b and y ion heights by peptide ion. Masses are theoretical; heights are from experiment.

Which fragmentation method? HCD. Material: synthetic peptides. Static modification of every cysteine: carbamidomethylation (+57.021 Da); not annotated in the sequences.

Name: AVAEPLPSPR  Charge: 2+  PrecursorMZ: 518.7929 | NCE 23
171.11 215 b2
175.12 2 y1
242.15 183 b3
272.17 12 y2
285.17 3 y5++
333.70 260 y6++
359.20 9 y3
371.19 342 b4
398.22 37 y7++
433.74 70 y8++
456.26 147 y4
468.25 8 b5
483.27 16 y9++
569.34 23 y5
581.33 42 b6
666.39 999 y6
678.38 4 b7
765.41 3 b8
795.44 92 y7
866.47 325 y8

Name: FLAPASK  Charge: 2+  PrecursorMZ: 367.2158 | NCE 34
147.11 209 y1
201.62 78 y4++
234.14 587 y2
261.16 297 b2
305.18 214 y3
402.23 999 y4
473.27 769 y5
586.36 169 y6

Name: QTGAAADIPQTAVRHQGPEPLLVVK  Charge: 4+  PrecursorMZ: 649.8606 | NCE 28
147.11 30 y1
230.11 69 b2
246.18 37 y2
287.14 5 b3
334.74 5 y6++
345.25 11 y3
358.17 21 b4
429.21 18 b5
447.79 12 y8++
458.33 4 y4
500.25 13 b6
540.33 14 y10++
548.66 9 y15+++
591.34 14 y16+++
608.86 6 y11++
615.27 111 b7
623.70 999 y17+++
643.66 11 b19+++
661.39 127 y18+++
668.47 33 y6
686.91 22 y12++
699.73 95 y19+++
723.41 226 y20+++
728.36 48 b8
736.44 62 y13++
747.09 181 y21+++
751.40 5 b22+++
770.77 11 y22+++
771.96 80 y14++
789.78 94 y23+++
822.48 164 y15++
886.51 97 y16++
894.57 14 y8
935.04 463 y17++
951.59 25 y9
1049.09 20 y19++

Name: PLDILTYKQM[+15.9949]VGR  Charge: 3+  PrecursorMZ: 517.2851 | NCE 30
175.12 40 y1
211.14 251 b2
232.14 73 y2
326.17 421 b3
331.21 50 y3
367.70 107 y6++
439.26 132 b4
449.23 130 y7++
478.24 104 y4
499.76 270 y8++
552.34 53 b5
556.30 450 y9++
606.30 300 y5
612.84 232 y10++
670.36 999 y11++
726.90 564 y12++
734.40 220 y6
897.46 171 y7
998.51 235 y8
1111.59 49 y9

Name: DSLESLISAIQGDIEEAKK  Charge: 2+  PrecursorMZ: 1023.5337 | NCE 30
147.11 147 y1
316.15 123 b3
445.19 231 b4
532.22 209 b5
645.31 385 b6
717.41 92 y6
758.39 245 b7
889.46 412 y8
1017.52 329 y9
1130.61 347 y10
1201.64 279 y11
1288.67 999 y12
1401.76 406 y13

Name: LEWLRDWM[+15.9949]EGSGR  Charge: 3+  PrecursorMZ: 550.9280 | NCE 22
175.12 6 y1
232.14 4 y2
243.13 260 b2
253.12 2 y5++
319.17 8 y3
326.64 14 y6++
349.70 3 b5++
376.19 43 y4
407.22 6 b6++
419.68 14 y7++
429.21 32 b3
477.19 2 y8++
500.26 17 b7++
505.24 68 y5
542.30 25 b4
555.24 96 y9++
573.77 39 b8++
611.79 150 y10++
638.29 16 b9++
652.27 24 y6
666.81 4 b10++
698.40 5 b5
704.82 999 y11++
769.35 163 y12++
813.43 11 b6
838.35 5 y7
953.38 2 y8
999.50 9 b7
1146.54 2 b8